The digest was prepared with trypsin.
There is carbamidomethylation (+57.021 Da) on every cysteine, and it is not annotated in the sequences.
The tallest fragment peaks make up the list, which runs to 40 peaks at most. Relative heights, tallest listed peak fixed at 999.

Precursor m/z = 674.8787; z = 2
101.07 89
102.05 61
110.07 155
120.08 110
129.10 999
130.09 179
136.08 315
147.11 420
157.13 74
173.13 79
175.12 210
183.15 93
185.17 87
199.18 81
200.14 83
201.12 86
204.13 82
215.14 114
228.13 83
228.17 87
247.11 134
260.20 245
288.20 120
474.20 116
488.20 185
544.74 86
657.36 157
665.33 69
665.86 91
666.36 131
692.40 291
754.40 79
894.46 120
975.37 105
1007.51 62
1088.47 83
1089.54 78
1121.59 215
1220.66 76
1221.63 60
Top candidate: KVNISDPYTALK - 99%
Mods: none
Molecular formula: C61H101N15O19
Precursor error: +2.2 ppm
Intensity explained: 54%
Bond coverage: 6 of 11
Stretches of unproven order: N3-I4, S5-D6, P7-A10
Peaks accounted for: {"129.10": "y(1)-H2O", "147.11": "y(1)", "136.08": "immonium Y", "692.40": "y(6)", "260.20": "y(2)", "1121.59": "y(10)", "130.09": "y(1)-NH3", "657.36": "b(6)", "666.36": "precursor-NH3²⁺", "894.46": "y(8)", "228.17": "b(2)", "1220.66": "y(11)"}